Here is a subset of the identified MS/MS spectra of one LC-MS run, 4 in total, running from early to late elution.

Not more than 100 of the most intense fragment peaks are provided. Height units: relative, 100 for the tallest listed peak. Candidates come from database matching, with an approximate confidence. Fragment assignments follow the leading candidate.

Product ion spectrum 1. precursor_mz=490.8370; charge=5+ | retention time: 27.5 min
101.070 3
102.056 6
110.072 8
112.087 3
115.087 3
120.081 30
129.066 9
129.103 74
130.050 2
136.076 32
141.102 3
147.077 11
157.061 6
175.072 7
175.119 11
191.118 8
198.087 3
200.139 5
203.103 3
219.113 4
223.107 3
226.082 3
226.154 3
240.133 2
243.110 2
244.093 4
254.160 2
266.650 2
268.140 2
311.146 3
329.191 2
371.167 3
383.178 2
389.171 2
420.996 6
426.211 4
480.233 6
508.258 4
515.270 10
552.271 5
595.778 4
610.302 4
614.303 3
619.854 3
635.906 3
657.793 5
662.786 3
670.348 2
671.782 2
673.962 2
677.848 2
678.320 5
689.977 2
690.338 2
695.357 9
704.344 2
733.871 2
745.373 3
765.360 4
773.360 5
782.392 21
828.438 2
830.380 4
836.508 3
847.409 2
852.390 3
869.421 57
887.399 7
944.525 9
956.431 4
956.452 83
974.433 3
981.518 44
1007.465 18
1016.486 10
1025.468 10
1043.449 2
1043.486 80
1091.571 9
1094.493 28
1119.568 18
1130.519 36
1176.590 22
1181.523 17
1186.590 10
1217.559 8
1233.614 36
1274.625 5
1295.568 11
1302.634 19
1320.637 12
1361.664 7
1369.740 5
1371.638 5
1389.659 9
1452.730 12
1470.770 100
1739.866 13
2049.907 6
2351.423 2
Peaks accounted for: 175.119 (y(1)+ +R), 266.650 (y(5)++), 695.357 (y(6)+ +Y), 782.392 (y(7)+ +S), 869.421 (y(8)+ +S), 956.452 (y(9)+ +S), 1043.486 (y(10)+ +S), 1130.519 (y(11)+ +S), 1217.559 (y(12)+ +S), 219.113 (b(2)+ +FA), 1119.568 (b(10)+), 1176.590 (b(11)+ +G), 1233.614 (b(12)+ +G), 1320.637 (b(13)+ +S), 704.344 (b(14)++ +S), 515.270 (y(5)-NH3+), 765.360 (y(7)-NH3+), 852.390 (y(8)-NH3+), 426.211 (y(8)-H2O++), 1025.468 (y(10)-H2O+), 657.793 (y(14)-NH3++), 1302.634 (b(13)-H2O+), 1389.659 (b(14)-H2O+), 191.118 (a(2)+), 1091.571 (a(10)+), 147.077 (int SS-CO), 157.061 (int SS-H2O), 175.072 (int SS), 200.139 (int AK), 226.154 (int KP), 243.110 (int NQ), 254.160 (int PR), 610.302 (int PRNQGG), 101.070 (imm(Q)), 112.087 (imm(R-NH3)), 120.081 (imm(F)), 136.076 (imm(Y))
Best hit: FAKPRNQGGYGGSSSSSSYGSGRR
Certainty: confident, 99%
Next best: -
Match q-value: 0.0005

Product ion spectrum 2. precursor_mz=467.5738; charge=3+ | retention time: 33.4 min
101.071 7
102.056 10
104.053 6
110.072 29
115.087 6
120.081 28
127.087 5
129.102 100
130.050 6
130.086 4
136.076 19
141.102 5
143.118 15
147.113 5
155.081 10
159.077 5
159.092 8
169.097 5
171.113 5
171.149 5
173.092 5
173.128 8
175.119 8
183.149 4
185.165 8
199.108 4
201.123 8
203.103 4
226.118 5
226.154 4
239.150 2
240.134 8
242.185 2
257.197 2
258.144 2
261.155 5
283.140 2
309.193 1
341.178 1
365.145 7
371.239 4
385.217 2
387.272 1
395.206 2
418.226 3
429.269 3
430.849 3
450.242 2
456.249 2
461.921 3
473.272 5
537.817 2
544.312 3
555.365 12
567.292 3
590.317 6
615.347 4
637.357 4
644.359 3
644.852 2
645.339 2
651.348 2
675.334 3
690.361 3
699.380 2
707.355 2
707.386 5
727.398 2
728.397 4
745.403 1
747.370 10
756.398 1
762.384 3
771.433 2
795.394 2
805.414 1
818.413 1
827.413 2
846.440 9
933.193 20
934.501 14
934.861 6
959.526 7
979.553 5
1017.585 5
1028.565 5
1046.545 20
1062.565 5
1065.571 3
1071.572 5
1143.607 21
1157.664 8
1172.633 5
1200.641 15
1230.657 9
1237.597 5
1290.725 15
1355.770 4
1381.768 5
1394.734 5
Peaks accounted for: 747.370 (y(5)+), 846.440 (y(6)+ +V), 959.526 (y(7)+ +I), 1046.545 (y(8)+ +S), 1143.607 (y(9)+ +P), 1200.641 (y(10)+ +G), 102.056 (a(1)+), 173.092 (a(2)+), 226.118 (int AGP), 110.072 (imm(H)), 120.081 (imm(F))
Best hit: EAGPSIVHRKC[Carbamidomethyl]F
Certainty: probable, 95%
Next best: -
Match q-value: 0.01

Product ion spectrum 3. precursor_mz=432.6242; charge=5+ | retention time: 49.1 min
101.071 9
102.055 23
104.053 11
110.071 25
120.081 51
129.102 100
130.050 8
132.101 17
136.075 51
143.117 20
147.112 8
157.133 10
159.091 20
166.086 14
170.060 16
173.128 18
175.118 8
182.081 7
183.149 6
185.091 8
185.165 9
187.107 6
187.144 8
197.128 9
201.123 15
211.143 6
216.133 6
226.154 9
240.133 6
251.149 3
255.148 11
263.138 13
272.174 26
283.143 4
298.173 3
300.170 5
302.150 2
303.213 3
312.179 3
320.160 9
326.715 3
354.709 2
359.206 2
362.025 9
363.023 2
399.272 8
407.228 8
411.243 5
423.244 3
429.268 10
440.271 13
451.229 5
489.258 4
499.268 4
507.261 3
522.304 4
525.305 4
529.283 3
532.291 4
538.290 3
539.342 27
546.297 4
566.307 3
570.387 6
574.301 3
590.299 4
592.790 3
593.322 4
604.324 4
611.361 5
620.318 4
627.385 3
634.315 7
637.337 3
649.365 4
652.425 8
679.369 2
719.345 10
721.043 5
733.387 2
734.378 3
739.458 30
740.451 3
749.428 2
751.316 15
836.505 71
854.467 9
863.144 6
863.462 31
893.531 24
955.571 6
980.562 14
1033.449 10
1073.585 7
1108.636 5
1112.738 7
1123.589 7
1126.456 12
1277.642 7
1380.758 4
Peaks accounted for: 147.112 (y(1)+ +K), 303.213 (y(2)+ +R), 440.271 (y(3)+ +H), 539.342 (y(4)+ +V), 652.425 (y(5)+ +I), 326.715 (y(5)++), 739.458 (y(6)+ +S), 836.505 (y(7)+ +P), 893.531 (y(8)+ +G), 980.562 (y(9)+ +S), 300.170 (b(2)+ +WI), 129.102 (y(1)-H2O+), 423.244 (y(3)-NH3+), 546.297 (y(10)-H2O++), 1033.449 (b(8)-NH3+), 272.174 (a(2)+), 359.206 (a(3)+), 298.173 (int PSI), 101.071 (imm(Q)), 102.055 (imm(E)), 110.071 (imm(H)), 136.075 (imm(Y)), 159.091 (imm(W))
Best hit: WISKQEYDESGPSIVHRK
Certainty: confident, 99%
Next best: -
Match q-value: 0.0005

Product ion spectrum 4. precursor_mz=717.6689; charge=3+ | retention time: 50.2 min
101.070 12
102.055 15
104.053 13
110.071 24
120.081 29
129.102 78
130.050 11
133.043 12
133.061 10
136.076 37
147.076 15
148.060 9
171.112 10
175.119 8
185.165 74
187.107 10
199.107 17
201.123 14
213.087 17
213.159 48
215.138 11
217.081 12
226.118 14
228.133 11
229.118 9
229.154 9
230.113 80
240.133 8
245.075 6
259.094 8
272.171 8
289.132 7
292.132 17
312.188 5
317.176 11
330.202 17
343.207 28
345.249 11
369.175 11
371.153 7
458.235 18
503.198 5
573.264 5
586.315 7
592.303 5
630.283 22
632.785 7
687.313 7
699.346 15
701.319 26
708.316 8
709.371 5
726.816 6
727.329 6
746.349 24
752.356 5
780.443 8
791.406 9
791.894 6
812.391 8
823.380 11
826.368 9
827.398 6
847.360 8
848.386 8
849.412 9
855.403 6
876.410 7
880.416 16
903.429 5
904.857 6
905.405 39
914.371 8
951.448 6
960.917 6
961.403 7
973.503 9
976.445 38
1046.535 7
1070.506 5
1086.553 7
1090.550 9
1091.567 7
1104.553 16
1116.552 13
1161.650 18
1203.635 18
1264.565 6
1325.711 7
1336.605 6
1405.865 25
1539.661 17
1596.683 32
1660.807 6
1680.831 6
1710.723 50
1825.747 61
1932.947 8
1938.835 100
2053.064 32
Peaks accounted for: 175.119 (y(1)+ +R), 272.171 (y(2)+ +P), 343.207 (y(3)+ +A), 458.235 (y(4)+ +D), 573.264 (y(5)+ +D), 630.283 (y(6)+ +G), 701.319 (y(7)+ +A), 848.386 (y(8)+ +F), 905.405 (y(9)+ +G), 976.445 (y(10)+ +A), 1104.553 (y(11)+ +K), 1264.565 (y(12)+ +C[Carbamidomethyl]), 632.785 (y(12)++), 726.816 (y(14)++ +GM), 1539.661 (y(15)+ +S), 1596.683 (y(16)+ +G), 1710.723 (y(17)+ +N), 1825.747 (y(18)+ +D), 1938.835 (y(19)+ +I), 213.159 (b(2)+ +LV), 847.360 (y(17)-NH3++), 904.857 (y(18)-NH3++), 960.917 (y(19)-H2O++), 961.403 (y(19)-NH3++), 752.356 (b(15)-H2O++), 185.165 (a(2)+), 201.123 (int ID-CO), 229.118 (int ID), 289.132 (int C[Carbamidomethyl]K), 104.053 (imm(M)), 120.081 (imm(F)), 133.043 (imm(C(cam)))
Best hit: LVIDNGSGMC[Carbamidomethyl]KAGFAGDDAPR
Certainty: confident, 99%
Next best: -
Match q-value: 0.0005

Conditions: The material is from Mus musculus. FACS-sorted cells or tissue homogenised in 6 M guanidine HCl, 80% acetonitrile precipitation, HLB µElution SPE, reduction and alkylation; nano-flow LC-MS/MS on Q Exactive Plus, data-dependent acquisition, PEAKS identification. Which protease was used? None; the peptides were measured undigested.